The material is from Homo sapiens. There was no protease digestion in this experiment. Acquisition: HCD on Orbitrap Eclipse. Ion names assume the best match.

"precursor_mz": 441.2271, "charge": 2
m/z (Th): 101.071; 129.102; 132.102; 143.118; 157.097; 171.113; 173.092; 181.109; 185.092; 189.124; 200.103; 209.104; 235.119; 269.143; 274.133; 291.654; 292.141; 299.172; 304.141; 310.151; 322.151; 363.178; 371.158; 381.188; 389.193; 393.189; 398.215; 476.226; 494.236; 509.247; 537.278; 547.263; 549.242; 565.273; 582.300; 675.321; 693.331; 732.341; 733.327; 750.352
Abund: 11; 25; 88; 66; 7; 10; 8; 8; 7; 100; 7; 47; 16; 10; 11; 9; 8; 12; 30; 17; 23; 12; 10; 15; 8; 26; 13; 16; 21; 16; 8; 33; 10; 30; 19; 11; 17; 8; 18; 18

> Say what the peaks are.
| m/z | ion |
|---|---|
| 101.071 | Imm-Q |
| 132.102 | y1 |
| 157.097 | a2 |
| 171.113 | y2-H2O |
| 173.092 | int(AT) |
| 181.109 | int(HA-CO) |
| 185.092 | b2 |
| 189.124 | y2 |
| 200.103 | int(AQ) |
| 209.104 | int(HA) |
| 235.119 | int(PH) |
| 274.133 | b6-H2O²⁺ |
| 292.141 | int(HAT-H2O) |
| 299.172 | y3-H2O |
| 304.141 | b3-H2O |
| 310.151 | int(HAT) |
| 322.151 | b3 |
| 381.188 | int(HATA) |
| 393.189 | b4 |
| 476.226 | b5-H2O |
| 494.236 | b5 |
| 537.278 | a6 |
| 547.263 | b6-H2O |
| 565.273 | b6 |
| 675.321 | b7-H2O |
| 693.331 | b7 |
| 732.341 | b8-H2O |
| 733.327 | b8-NH3 |
| 750.352 | b8 |

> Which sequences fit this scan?
SPHATAQGL
Estimated confidence: confident